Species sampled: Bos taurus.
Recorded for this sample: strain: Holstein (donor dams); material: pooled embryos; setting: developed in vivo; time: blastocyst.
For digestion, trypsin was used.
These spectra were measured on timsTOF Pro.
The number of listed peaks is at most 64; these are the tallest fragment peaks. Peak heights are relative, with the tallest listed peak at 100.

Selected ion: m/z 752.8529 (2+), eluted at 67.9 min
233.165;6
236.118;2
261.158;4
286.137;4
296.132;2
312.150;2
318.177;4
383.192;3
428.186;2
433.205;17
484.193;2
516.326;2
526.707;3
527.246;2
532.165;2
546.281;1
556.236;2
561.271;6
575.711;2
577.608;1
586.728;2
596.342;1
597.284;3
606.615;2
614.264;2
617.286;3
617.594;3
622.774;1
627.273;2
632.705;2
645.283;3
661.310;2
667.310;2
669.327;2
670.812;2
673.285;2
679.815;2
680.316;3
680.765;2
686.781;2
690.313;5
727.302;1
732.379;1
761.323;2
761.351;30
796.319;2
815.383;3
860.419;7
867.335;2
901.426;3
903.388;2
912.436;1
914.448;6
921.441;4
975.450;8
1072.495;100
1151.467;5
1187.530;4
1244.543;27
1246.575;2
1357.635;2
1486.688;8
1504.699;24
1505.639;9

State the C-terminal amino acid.
R (arginine).

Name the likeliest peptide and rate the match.
FLGDPDVAEEAWR
Match confidence: almost certain
Close rivals: none

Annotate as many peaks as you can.
1072.495 [y(9)], 761.351 [y(6)], 1244.543 [y(11)], 1504.699 [parent], 433.205 [b(4)], 975.450 [y(8)], 860.419 [y(7)], 233.165 [a(2)], 561.271 [y(4)], 690.313 [y(5)], 318.177 [b(3)], 261.158 [b(2)], 286.137 [internal LGD], 1187.530 [y(10)], 645.283 [b(6)], 383.192 [internal LGDP], 617.286 [a(6)], 815.383 [b(8)], 670.812 [y(12)-NH3++], 673.285 [y(5)-NH3], 627.273 [b(6)-H2O], 1357.635 [y(12)], 614.264 [y(11)-NH3++], 622.774 [y(11)++]